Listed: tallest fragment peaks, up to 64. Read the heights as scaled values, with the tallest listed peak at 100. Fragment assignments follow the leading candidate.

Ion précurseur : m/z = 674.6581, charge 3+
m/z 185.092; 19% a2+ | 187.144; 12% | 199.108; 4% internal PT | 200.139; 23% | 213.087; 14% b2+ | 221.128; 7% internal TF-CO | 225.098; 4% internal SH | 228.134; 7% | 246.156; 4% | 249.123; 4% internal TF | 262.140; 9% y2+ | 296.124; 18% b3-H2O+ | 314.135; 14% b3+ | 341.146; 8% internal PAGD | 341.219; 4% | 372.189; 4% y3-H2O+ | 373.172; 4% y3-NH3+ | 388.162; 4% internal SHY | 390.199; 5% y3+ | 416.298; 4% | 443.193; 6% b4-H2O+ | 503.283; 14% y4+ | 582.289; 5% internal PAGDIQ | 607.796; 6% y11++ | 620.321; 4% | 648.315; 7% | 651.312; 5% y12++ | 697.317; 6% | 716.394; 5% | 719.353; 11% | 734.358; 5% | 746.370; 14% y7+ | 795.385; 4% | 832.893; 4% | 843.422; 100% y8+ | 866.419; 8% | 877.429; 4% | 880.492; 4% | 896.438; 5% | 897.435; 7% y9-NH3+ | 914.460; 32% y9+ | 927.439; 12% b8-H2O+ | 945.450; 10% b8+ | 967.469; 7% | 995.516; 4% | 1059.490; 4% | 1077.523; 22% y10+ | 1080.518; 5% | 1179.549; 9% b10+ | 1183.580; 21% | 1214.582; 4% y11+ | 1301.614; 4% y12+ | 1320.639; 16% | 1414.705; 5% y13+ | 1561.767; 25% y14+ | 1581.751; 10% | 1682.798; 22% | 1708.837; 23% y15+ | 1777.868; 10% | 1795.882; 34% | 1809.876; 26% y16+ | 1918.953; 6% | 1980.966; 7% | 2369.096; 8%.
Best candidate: DPTFFLSHYAPAGDIQDK
Match probability: 0.99
Modified residues: none
Calculated mass: 2020.9531 Da
Share of listed intensity explained: 62%
Bond coverage: 13 of 17
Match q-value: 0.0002

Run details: Species: Saccharomyces cerevisiae. Sample details: material: affinity pull-down eluate. Digested with trypsin. Instrument: Orbitrap Fusion Lumos. The peak lists were processed by MaxQuant, which moves fragments of known charge to their 1+ m/z.